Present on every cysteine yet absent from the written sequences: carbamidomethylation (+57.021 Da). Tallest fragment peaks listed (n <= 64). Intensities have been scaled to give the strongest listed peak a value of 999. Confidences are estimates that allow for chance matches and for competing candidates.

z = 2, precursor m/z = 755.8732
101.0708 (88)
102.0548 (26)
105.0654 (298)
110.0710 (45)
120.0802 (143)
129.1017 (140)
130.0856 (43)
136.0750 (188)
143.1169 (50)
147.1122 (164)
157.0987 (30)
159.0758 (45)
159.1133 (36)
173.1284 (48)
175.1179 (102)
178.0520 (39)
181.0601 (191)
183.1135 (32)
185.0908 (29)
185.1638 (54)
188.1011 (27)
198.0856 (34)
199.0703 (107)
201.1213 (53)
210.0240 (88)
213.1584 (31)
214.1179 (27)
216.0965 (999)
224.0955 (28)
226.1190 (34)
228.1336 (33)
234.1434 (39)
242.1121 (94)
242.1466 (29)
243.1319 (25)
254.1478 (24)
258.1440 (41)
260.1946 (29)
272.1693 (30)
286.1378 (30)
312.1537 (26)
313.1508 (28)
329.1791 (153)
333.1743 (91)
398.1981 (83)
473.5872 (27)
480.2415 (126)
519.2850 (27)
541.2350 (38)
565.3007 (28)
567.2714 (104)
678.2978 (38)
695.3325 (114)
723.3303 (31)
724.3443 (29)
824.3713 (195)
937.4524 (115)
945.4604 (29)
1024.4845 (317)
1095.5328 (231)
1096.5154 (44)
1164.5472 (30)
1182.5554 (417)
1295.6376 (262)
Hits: {"SQLSASIEQSFGEK": 0.99}
Theoretical neutral mass: 1509.7311 Da
Precursor mass error: +0.5 ppm
Matched intensity: 70%
Cleavages seen: 11 of 13
Residues whose order the peaks leave open: S1-Q2, G12-E13
Marked peaks:
m/z 147.1122: y1
m/z 333.1743: y3
m/z 480.2415: y4
m/z 567.2714: y5
m/z 695.3325: y6
m/z 824.3713: y7
m/z 937.4524: y8
m/z 1024.4845: y9
m/z 1095.5328: y10
m/z 1182.5554: y11
m/z 1295.6376: y12
m/z 216.0965: b2
m/z 329.1791: b3
m/z 129.1017: y1-H2O
m/z 130.0856: y1-NH3
m/z 258.1440: y2-H2O
m/z 678.2978: y6-NH3
m/z 1164.5472: y11-H2O
m/z 198.0856: b2-H2O
m/z 199.0703: b2-NH3
m/z 312.1537: b3-NH3
m/z 398.1981: b4-H2O
m/z 188.1011: a2
m/z 159.0758: internal SA
m/z 173.1284: internal LS-CO
m/z 201.1213: internal LS
m/z 242.1466: internal QL
m/z 243.1319: internal IE
m/z 101.0708: imm. Q
m/z 102.0548: imm. E
m/z 120.0802: imm. F

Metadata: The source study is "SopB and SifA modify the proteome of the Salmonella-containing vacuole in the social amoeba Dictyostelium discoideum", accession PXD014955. Organisms in this study: Dictyostelium discoideum and Salmonella enterica subsp. enterica serovar Typhimurium str. 14028S. Conditions of this sample: fraction: gel slice 5. The protease here was trypsin. Fragmentation: HCD; instrument: Q Exactive.